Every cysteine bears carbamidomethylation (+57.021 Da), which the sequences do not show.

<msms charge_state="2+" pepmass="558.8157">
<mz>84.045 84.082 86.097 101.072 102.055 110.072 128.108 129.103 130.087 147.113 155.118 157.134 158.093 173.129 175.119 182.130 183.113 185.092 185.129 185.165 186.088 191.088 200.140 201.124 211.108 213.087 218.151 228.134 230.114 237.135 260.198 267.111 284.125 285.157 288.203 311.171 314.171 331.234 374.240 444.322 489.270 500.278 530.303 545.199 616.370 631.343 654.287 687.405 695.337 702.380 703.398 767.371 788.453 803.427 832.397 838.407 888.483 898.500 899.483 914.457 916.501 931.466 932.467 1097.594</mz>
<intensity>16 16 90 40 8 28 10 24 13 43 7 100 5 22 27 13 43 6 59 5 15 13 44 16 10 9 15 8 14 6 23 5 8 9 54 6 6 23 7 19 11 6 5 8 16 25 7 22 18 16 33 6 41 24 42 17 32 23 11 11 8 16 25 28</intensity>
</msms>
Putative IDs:
- VTQTAGDLIAK	99%
Molecular formula: C48H85N13O17
Theoretical neutral mass: 1115.6186 Da
Precursor mass error: -1.6 ppm
Explained intensity: 42%
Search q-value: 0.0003
From protein: Esterase (SRIMR7_14750, A0ABY3Z4L6)
Residues: 184-194
Organism: Streptomyces rimosus
Stretches of unproven order: V1-T2, G6-D7
Peak labels: 84.045 (imm Q-NH3) | 84.082 (imm K-NH3) | 86.097 (imm L/I) | 101.072 (imm Q) | 129.103 (y(1)-H2O) | 130.087 (y(1)-NH3) | 147.113 (y(1)) | 173.129 (a(2)) | 183.113 (b(2)-H2O) | 200.140 (y(2)-H2O) | 201.124 (b(2)) | 218.151 (y(2)) | 230.114 (internal-TAG) | 311.171 (b(3)-H2O) | 331.234 (y(3)) | 444.322 (y(4)) | 500.278 (y(10)-H2O 2+) | 616.370 (y(6)) | 687.405 (y(7)) | 788.453 (y(8)) | 898.500 (y(9)-H2O) | 899.483 (b(9))

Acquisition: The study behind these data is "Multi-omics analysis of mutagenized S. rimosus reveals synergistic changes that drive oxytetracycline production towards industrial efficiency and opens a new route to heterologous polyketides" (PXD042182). Taxon: Streptomyces rimosus subsp. rimosus. Sample details: material: cells. The digestion used trypsin. The experiment used Q Exactive HF as its mass spectrometer. The software merged each recognised isotope cluster into one peak at charge 1.